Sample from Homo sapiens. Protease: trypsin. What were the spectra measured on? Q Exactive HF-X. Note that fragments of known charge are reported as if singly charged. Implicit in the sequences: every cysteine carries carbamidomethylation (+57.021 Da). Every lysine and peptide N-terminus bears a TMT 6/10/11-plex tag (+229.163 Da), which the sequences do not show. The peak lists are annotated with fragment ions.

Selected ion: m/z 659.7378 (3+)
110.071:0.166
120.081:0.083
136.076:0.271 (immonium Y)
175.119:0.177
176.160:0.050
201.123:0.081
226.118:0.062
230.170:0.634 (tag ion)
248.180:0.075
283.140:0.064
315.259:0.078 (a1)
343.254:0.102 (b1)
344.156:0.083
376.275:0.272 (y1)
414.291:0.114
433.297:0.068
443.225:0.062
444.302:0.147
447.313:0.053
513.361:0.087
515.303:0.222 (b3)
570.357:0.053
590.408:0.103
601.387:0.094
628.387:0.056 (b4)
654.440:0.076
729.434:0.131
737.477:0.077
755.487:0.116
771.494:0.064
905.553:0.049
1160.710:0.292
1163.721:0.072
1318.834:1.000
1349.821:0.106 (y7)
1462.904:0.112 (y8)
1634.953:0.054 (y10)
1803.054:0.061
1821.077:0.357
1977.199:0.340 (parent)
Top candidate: IGDLPKNEYLK, 90%
PTMs: only the fixed ones; Calculated mass: 1976.1915 Da; Order not fixed by the main ion series: G2-D3, P5-L10